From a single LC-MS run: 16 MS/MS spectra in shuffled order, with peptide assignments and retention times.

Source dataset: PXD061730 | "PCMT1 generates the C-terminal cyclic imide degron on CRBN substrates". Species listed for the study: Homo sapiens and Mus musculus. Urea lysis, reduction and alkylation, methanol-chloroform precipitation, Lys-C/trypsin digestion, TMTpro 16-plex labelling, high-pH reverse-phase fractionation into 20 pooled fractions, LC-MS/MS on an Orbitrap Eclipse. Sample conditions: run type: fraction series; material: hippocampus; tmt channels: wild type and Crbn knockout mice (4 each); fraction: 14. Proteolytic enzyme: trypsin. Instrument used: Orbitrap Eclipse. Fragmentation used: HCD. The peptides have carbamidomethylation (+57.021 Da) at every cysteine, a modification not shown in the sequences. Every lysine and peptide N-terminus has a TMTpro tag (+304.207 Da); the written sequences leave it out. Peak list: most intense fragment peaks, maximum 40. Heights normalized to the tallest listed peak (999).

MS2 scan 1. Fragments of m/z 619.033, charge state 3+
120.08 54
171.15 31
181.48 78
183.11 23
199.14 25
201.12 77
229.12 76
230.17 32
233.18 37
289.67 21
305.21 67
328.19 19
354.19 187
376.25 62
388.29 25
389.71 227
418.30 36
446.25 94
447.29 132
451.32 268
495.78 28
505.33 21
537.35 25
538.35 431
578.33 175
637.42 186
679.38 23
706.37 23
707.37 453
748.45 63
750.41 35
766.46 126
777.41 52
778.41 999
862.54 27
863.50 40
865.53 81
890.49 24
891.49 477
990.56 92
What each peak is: 451.32 [y1], 538.35 [y2], 637.42 [y3], 766.46 [y4], 865.53 [y5], 376.25 [b1], 447.29 [b2], 578.33 [b3], 707.37 [b4], 778.41 [b5], 891.49 [b6], 990.56 [b7], 748.45 [y4-H2O], 679.38 [a4], 750.41 [a5], 863.50 [a6], 171.15 [internal-VV-CO], 199.14 [internal-VV], 201.12 [internal-VE-CO], 229.12 [internal-VE], 328.19 [internal-VVE], 305.21 [cleaved tag]
Proposed sequence: AAMEALVVEVSK 0.99
RT (min): 143.4

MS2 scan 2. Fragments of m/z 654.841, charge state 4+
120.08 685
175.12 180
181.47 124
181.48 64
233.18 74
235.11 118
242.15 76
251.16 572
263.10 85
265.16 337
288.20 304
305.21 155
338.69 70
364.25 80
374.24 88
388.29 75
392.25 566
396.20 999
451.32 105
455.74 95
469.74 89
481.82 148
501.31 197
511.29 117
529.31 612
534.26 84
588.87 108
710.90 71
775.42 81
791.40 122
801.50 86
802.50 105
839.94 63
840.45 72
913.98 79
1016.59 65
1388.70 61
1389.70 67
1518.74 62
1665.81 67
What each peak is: 175.12 [y1], 288.20 [y2], 481.82 [y5(2+)], 588.87 [y7(2+)], 710.90 [y9(2+)], 775.42 [y10(2+)], 839.94 [y11(2+)], 392.25 [b1], 529.31 [b2], 265.16 [b2(2+)], 338.69 [b3(2+)], 791.40 [b4], 396.20 [b4(2+)], 469.74 [b5(2+)], 534.26 [b6(2+)], 511.29 [b2-H2O], 364.25 [a1], 501.31 [a2], 235.11 [internal-FD-CO], 263.10 [internal-FD], 120.08 [imm. F], 305.21 [cleaved tag], 840.45 [y11(2+)+i]
Proposed sequence: SHFDFEEEDVDKLEIR 0.99
RT (min): 120.9

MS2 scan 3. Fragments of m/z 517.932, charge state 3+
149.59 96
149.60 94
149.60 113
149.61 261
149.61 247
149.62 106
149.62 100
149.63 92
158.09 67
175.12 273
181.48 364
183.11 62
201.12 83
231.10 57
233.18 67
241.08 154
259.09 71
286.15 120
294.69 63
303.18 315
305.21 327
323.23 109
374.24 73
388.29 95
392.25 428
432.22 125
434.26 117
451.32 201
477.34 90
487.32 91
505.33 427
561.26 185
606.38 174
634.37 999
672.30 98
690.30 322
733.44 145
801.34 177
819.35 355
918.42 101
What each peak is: 175.12 [y1], 303.18 [y2], 432.22 [y3], 561.26 [y4], 690.30 [y5], 819.35 [y6], 918.42 [y7], 392.25 [b1], 505.33 [b2], 634.37 [b3], 733.44 [b4], 158.09 [y1-NH3], 286.15 [y2-NH3], 672.30 [y5-H2O], 801.34 [y6-H2O], 487.32 [b2-H2O], 477.34 [a2], 606.38 [a3], 231.10 [internal-EE-CO], 241.08 [internal-EE-H2O], 259.09 [internal-EE], 305.21 [cleaved tag]
Proposed sequence: SLEVEEEEQR 0.99
RT (min): 69.2

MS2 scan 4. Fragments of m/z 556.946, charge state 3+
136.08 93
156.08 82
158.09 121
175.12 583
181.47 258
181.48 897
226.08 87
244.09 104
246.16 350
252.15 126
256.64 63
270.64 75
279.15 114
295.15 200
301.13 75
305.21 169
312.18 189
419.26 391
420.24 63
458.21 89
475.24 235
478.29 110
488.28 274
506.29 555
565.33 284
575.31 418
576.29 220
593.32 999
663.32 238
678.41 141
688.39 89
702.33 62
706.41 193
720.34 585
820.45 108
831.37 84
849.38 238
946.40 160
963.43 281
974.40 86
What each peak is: 175.12 [y1], 312.18 [y2], 475.24 [y3], 576.29 [y4], 663.32 [y5], 720.34 [y6], 849.38 [y7], 963.43 [y8], 419.26 [b1], 506.29 [b2], 593.32 [b3], 706.41 [b4], 820.45 [b5], 158.09 [y1-NH3], 295.15 [y2-NH3], 458.21 [y3-NH3], 702.33 [y6-H2O], 831.37 [y7-H2O], 946.40 [y8-NH3], 488.28 [b2-H2O], 575.31 [b3-H2O], 688.39 [b4-H2O], 478.29 [a2], 565.33 [a3], 678.41 [a4], 226.08 [internal-NE-H2O], 244.09 [internal-NE], 301.13 [internal-YH], 136.08 [imm. Y], 305.21 [cleaved tag]
Proposed sequence: NSSINEGSTYHR 0.99
RT (min): 47.0

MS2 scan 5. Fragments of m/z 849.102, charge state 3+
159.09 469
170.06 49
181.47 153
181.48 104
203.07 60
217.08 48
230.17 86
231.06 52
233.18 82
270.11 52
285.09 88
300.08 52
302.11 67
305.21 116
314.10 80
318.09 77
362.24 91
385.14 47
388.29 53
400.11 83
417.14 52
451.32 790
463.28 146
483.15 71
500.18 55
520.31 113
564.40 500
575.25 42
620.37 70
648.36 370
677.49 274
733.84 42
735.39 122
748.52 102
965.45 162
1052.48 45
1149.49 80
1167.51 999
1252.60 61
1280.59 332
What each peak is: 451.32 [y1], 564.40 [y2], 677.49 [y3], 748.52 [y4], 362.24 [b1], 463.28 [b2], 520.31 [b3], 648.36 [b4], 735.39 [b5], 965.45 [b7], 1052.48 [b8], 1167.51 [b9], 1280.59 [b10], 1149.49 [b9-H2O], 620.37 [a4], 1252.60 [a10], 203.07 [internal-SD], 217.08 [internal-DT], 231.06 [internal-DD], 300.08 [internal-SDD-H2O], 302.11 [internal-WD], 318.09 [internal-SDD], 417.14 [internal-WDD], 159.09 [imm. W], 305.21 [cleaved tag]
Proposed sequence: GTGQSDDSDIWDDTALIK 0.99
RT (min): 127.1

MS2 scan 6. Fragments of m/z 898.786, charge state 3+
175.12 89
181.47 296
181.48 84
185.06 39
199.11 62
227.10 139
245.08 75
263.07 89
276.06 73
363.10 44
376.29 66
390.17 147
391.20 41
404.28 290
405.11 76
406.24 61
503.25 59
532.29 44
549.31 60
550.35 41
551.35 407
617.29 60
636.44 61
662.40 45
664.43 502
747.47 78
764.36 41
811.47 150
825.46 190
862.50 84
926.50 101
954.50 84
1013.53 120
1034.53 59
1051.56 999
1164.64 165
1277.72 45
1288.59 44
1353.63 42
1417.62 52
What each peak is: 175.12 [y1], 549.31 [y4], 662.40 [y5], 825.46 [y6], 954.50 [y7], 1051.56 [y8], 1164.64 [y9], 1277.72 [y10], 764.36 [y18(3+)], 404.28 [b1], 551.35 [b2], 664.43 [b3], 811.47 [b4], 926.50 [b5], 1013.53 [b6], 1288.59 [b8], 1417.62 [b9], 532.29 [y4-NH3], 1034.53 [y8-NH3], 747.47 [b4-CH4SO], 862.50 [b5-CH4SO], 1353.63 [b9-CH4SO], 376.29 [a1], 636.44 [a3], 199.11 [internal-PE-CO], 227.10 [internal-PE], 245.08 [internal-DE], 263.07 [internal-M[+15.9949]D], 276.06 [internal-CD], 363.10 [internal-DSC], 390.17 [internal-PEY], 391.20 [internal-YLN], 405.11 [internal-CDE], 503.25 [internal-IPEY], 617.29 [internal-PEYLN]
Proposed sequence: VFIM[+15.9949]DSCDELIPEYLNFIR 0.99
RT (min): 163.2

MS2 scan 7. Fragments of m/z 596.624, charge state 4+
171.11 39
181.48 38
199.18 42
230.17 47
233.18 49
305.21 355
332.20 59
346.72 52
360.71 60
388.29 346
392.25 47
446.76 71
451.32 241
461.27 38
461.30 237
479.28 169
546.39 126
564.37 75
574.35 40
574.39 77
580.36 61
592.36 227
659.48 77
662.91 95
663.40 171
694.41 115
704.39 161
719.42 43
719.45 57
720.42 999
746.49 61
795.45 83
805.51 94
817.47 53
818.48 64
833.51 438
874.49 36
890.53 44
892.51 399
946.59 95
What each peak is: 451.32 [y1], 580.36 [y2], 694.41 [y3], 795.45 [y4], 892.51 [y5], 446.76 [y5(2+)], 662.91 [y6(2+)], 719.45 [y7(2+)], 392.25 [b1], 479.28 [b2], 592.36 [b3], 663.40 [b4], 720.42 [b5], 833.51 [b6], 946.59 [b7], 746.49 [b9(2+)], 874.49 [y5-H2O], 461.27 [b2-H2O], 574.35 [b3-H2O], 564.37 [a3], 805.51 [a6], 171.11 [internal-GL], 546.39 [internal-LK], 659.48 [internal-LLK], 305.21 [cleaved tag]
Proposed sequence: SSIAGLLLKPTNEK 0.99
RT (min): 138.8

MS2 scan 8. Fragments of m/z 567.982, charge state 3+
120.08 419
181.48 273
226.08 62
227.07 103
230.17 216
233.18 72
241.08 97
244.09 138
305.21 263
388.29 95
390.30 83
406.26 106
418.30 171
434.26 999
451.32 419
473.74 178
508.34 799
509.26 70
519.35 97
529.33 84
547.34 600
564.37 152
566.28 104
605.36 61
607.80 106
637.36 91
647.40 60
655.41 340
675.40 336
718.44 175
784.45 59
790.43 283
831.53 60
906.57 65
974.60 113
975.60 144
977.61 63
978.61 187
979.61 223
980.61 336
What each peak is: 451.32 [y1], 508.34 [y2], 655.41 [y3], 784.45 [y4], 434.26 [b1], 547.34 [b2], 675.40 [b3], 790.43 [b4], 529.33 [b2-H2O], 406.26 [a1], 519.35 [a2], 647.40 [a3], 244.09 [internal-QD], 120.08 [imm. F], 305.21 [cleaved tag]
Proposed sequence: ELQDQEFGK 0.99
RT (min): 90.1

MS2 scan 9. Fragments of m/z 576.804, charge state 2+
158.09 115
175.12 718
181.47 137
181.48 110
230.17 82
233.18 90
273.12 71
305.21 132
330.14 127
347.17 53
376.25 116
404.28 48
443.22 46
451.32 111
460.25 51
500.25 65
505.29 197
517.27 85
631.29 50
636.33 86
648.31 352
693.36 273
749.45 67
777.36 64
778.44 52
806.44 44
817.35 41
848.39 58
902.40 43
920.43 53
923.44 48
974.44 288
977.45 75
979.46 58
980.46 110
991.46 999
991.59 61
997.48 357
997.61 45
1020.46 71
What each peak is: 175.12 [y1], 347.17 [y3], 460.25 [y4], 517.27 [y5], 648.31 [y6], 777.36 [y7], 376.25 [b1], 505.29 [b2], 636.33 [b3], 693.36 [b4], 806.44 [b5], 158.09 [y1-NH3], 273.12 [y2-NH3], 330.14 [y3-NH3], 443.22 [y4-NH3], 500.25 [y5-NH3], 631.29 [y6-NH3], 778.44 [a5], 305.21 [cleaved tag]
Proposed sequence: AEMGLGDR 0.99
RT (min): 65.1

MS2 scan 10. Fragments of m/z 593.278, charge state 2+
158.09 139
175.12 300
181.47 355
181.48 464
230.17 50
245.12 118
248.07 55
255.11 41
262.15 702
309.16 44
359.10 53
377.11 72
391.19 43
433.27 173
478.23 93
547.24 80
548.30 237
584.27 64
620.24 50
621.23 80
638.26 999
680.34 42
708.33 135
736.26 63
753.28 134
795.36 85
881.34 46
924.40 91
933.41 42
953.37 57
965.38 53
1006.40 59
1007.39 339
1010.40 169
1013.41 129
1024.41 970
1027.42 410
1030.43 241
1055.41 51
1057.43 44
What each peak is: 175.12 [y1], 262.15 [y2], 391.19 [y3], 478.23 [y4], 638.26 [y5], 753.28 [y6], 433.27 [b1], 548.30 [b2], 708.33 [b3], 795.36 [b4], 924.40 [b5], 158.09 [y1-NH3], 245.12 [y2-NH3], 620.24 [y5-H2O], 621.23 [y5-NH3], 736.26 [y6-NH3], 680.34 [a3], 584.27 [prec-H2O(2+)], 248.07 [internal-CS], 359.10 [internal-CSE-H2O], 377.11 [internal-CSE]
Proposed sequence: QDCSESR 0.99
RT (min): 26.6

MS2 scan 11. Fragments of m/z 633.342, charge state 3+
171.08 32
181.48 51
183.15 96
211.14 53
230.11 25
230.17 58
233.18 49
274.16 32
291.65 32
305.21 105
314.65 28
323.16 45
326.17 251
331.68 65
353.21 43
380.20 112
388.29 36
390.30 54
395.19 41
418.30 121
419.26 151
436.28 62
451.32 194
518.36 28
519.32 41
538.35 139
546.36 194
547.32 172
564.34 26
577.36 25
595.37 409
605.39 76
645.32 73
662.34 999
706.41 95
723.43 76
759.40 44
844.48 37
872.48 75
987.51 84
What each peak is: 451.32 [y1], 538.35 [y2], 595.37 [y3], 723.43 [y4], 419.26 [b1], 547.32 [b2], 662.34 [b3], 759.40 [b4], 872.48 [b5], 987.51 [b6], 577.36 [y3-H2O], 706.41 [y4-NH3], 353.21 [y4-H2O(2+)], 645.32 [b3-NH3], 519.32 [a2], 844.48 [a5], 183.15 [internal-PL-CO], 211.14 [internal-PL], 230.11 [internal-TQ], 326.17 [internal-DPL], 305.21 [cleaved tag]
Proposed sequence: NQDPLDSTQGSK 0.99
RT (min): 76.2

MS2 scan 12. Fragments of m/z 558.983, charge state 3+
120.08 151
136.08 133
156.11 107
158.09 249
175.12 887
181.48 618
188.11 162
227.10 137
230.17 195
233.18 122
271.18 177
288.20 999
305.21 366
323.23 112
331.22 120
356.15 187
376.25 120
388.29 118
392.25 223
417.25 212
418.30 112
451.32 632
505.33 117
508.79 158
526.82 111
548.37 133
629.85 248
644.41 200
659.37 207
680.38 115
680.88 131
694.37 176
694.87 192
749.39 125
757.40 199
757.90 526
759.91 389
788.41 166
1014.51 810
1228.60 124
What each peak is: 175.12 [y1], 288.20 [y2], 417.25 [y3], 659.37 [y5], 788.41 [y6], 1014.51 [y8], 392.25 [b1], 505.33 [b2], 331.22 [b3(2+)], 508.79 [b6(2+)], 629.85 [b8(2+)], 694.37 [b9(2+)], 158.09 [y1-NH3], 271.18 [y2-NH3], 644.41 [b3-NH3], 227.10 [internal-PE], 356.15 [internal-PEE], 305.21 [cleaved tag], 694.87 [b9(2+)+i]
Proposed sequence: SLRPEEIEELR 0.99
RT (min): 96.4

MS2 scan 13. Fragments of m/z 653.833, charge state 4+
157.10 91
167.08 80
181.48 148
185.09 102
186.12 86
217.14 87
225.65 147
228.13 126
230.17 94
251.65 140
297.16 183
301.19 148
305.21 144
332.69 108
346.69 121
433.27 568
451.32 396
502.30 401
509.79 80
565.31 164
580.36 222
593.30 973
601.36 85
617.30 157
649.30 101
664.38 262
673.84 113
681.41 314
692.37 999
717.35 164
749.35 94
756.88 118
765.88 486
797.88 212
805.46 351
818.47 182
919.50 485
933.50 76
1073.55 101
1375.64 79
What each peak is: 451.32 [y1], 580.36 [y2], 681.41 [y3], 818.47 [y4], 933.50 [y5], 649.30 [y8(2+)], 749.35 [y10(2+)], 797.88 [y11(2+)], 433.27 [b1], 593.30 [b2], 692.37 [b3], 805.46 [b4], 919.50 [b5], 332.69 [y3-NH3(2+)], 1073.55 [y7-CH4SO], 617.30 [y8-CH4SO(2+)], 717.35 [y10-CH4SO(2+)], 765.88 [y11-CH4SO(2+)], 565.31 [a2], 664.38 [a3], 157.10 [internal-PS-CO], 167.08 [internal-PS-H2O], 185.09 [internal-PS], 228.13 [internal-IN], 305.21 [cleaved tag]
Proposed sequence: QCVINVPSLCGM[+15.9949]DHTEK 0.99
RT (min): 108.2

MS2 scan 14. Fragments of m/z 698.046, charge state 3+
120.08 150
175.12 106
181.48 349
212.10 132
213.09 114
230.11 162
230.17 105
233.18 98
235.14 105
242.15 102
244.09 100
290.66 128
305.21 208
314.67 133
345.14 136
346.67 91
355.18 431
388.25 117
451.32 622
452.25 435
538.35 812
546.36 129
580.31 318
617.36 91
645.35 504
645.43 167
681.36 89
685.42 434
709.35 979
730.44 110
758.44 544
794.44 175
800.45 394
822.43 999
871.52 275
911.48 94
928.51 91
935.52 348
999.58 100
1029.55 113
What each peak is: 451.32 [y1], 538.35 [y2], 685.42 [y3], 800.45 [y4], 928.51 [y5], 1029.55 [y6], 452.25 [b1], 580.31 [b2], 709.35 [b3], 822.43 [b4], 935.52 [b5], 911.48 [y5-NH3], 645.35 [b3-CH4SO], 758.44 [b4-CH4SO], 871.52 [b5-CH4SO], 999.58 [b6-CH4SO], 681.36 [a3], 794.44 [a4], 212.10 [internal-QT-H2O], 230.11 [internal-QT], 242.15 [internal-LQ], 244.09 [internal-QD], 345.14 [internal-TQD], 120.08 [imm. F], 305.21 [cleaved tag]
Proposed sequence: M[+15.9949]QELLQTQDFSK 0.99
RT (min): 107.1

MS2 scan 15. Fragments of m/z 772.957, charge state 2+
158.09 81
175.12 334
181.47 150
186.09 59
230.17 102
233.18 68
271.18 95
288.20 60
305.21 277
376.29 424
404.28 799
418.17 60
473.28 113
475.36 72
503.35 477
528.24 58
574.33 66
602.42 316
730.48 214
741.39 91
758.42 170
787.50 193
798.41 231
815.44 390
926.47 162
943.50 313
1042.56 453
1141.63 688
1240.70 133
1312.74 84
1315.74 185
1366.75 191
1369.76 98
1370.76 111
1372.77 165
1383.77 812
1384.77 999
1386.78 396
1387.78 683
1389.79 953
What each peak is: 175.12 [y1], 288.20 [y2], 473.28 [y4], 574.33 [y5], 758.42 [y7], 815.44 [y8], 943.50 [y9], 1042.56 [y10], 1141.63 [y11], 404.28 [b1], 503.35 [b2], 602.42 [b3], 730.48 [b4], 787.50 [b5], 158.09 [y1-NH3], 271.18 [y2-NH3], 741.39 [y7-NH3], 798.41 [y8-NH3], 926.47 [y9-NH3], 376.29 [a1], 475.36 [a2], 186.09 [internal-QG], 305.21 [cleaved tag]
Proposed sequence: VVVQGPSTGQLR 0.99
RT (min): 83.1

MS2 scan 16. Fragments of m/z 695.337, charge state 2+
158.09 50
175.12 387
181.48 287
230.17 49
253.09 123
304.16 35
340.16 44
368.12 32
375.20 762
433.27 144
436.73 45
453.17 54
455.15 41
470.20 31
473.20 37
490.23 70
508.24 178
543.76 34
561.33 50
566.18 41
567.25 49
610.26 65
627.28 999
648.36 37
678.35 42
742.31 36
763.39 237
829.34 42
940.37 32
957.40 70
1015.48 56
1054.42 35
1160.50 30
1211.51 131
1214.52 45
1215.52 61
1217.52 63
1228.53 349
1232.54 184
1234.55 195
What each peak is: 175.12 [y1], 304.16 [y2], 375.20 [y3], 490.23 [y4], 627.28 [y5], 742.31 [y6], 829.34 [y7], 957.40 [y8], 433.27 [b1], 561.33 [b2], 648.36 [b3], 763.39 [b4], 1015.48 [b6], 508.24 [b6(2+)], 543.76 [b7(2+)], 158.09 [y1-NH3], 473.20 [y4-NH3], 610.26 [y5-NH3], 940.37 [y8-NH3], 470.20 [y8-H2O(2+)], 253.09 [internal-DH], 368.12 [internal-DHD], 453.17 [internal-HDAE], 455.15 [internal-SDHD]
Proposed sequence: QQSDHDAER 0.99
RT (min): 27.4